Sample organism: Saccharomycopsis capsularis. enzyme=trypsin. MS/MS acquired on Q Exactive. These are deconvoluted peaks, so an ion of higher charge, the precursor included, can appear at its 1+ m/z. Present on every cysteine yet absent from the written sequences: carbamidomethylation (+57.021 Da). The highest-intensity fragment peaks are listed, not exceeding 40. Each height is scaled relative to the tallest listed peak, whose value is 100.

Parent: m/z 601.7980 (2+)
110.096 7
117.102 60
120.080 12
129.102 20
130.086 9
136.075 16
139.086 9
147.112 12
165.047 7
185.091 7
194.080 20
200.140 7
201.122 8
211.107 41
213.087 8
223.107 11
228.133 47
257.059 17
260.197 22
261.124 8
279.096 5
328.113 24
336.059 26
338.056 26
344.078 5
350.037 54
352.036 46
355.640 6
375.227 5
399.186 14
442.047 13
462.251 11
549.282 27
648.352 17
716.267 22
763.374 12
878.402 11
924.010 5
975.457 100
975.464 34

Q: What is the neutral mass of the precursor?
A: M = (m/z − 1.00728) × 2 = 1201.581 Da.

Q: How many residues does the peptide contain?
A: 11 residues in total.

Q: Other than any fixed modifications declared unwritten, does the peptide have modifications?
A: Negative.

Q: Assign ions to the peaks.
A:
129.102	y1-H2O+
130.086	y1-NH3+
147.112	y1+
200.140	a2+
211.107	b2-NH3+
228.133	b2+
260.197	y2+
328.113	int(PDD)
375.227	y3+
462.251	y4+
549.282	y5+
648.352	y6+
763.374	y7+
878.402	y8+
975.464	y9+

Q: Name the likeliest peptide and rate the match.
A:
1) VQPDDVSSDLK 99%

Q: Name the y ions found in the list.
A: y1, y2, y3, y4, y5, y6, y7, y8 and y9.

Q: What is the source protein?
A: Nucleolar protein 56 (DASC09_020880, A0AAV5QJ14, Saccharomycopsis crataegensis), residues 22 to 32.

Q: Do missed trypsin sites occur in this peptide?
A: It has none.

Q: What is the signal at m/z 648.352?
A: The peak at m/z 648.352 belongs to y6+, i.e. the last 6 residues (VSSDLK), charge 1+.